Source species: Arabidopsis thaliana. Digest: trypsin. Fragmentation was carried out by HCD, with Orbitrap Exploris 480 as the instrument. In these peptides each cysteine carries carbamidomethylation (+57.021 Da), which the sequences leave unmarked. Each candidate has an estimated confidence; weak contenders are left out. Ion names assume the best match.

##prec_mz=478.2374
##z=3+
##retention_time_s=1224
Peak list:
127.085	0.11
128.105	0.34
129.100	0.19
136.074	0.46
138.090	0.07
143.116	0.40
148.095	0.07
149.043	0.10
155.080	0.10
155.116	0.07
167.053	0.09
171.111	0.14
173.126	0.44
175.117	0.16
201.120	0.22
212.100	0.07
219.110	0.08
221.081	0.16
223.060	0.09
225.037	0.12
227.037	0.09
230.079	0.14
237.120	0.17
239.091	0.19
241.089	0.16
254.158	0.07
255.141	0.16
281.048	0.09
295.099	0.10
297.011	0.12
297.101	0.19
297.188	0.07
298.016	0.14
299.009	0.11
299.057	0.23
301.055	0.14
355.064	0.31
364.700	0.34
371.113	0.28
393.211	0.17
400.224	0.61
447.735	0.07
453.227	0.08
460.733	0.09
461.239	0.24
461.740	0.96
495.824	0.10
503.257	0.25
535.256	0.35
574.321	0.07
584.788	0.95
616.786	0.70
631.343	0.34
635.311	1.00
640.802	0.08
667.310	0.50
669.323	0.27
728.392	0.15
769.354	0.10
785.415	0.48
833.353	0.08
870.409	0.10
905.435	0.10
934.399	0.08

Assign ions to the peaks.
175.117 = y(1); 400.224 = y(4); 669.323 = y(7); 461.740 = y(9)²⁺; 535.256 = y(10)²⁺; 616.786 = y(11)²⁺; 667.310 = y(12)²⁺; 201.120 = b(2); 254.158 = y(2)-H2O; 255.141 = y(2)-NH3; 453.227 = y(9)-NH3²⁺; 503.257 = y(10)-CH4SO²⁺; 584.788 = y(11)-CH4SO²⁺; 635.311 = y(12)-CH4SO²⁺; 173.126 = a(2); 136.074 = imm Y

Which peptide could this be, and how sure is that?
VTYM[Oxidation]PRPGDGAPR
Confidence: secure